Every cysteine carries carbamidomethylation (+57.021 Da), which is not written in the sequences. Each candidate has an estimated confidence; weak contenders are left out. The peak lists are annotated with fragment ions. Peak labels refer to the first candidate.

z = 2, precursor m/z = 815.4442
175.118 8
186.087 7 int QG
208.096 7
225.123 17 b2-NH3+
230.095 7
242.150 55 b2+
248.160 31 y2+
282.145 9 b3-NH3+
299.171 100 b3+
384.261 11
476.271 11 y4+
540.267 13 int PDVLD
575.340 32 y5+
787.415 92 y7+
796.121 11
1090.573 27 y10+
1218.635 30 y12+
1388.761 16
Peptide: IQGIGAGFVPDVLDTK [near certain]
PTMs: none | Formula: C74H120N18O23 | Calculated mass: 1628.8774 Da | Error: -2.2 ppm | Explained intensity: 88% | Cleavages seen: 8 of 15 | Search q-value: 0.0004 | Precursor neutral mass: 1628.874 Da | Order not shown by the fragments: I1-Q2, G5-A6, G7-V9, P10-D11, L13-D14, T15-K16

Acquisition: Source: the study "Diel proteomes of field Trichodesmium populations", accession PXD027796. Sample conditions: organism: Trichodesmium; material: colonies of mixed morphology; setting: open ocean surface, subtropical Atlantic; extract: SDS protein extract, tryptic digest. The proteins underwent trypsin digestion. For these measurements the instrument was Q Exactive HF.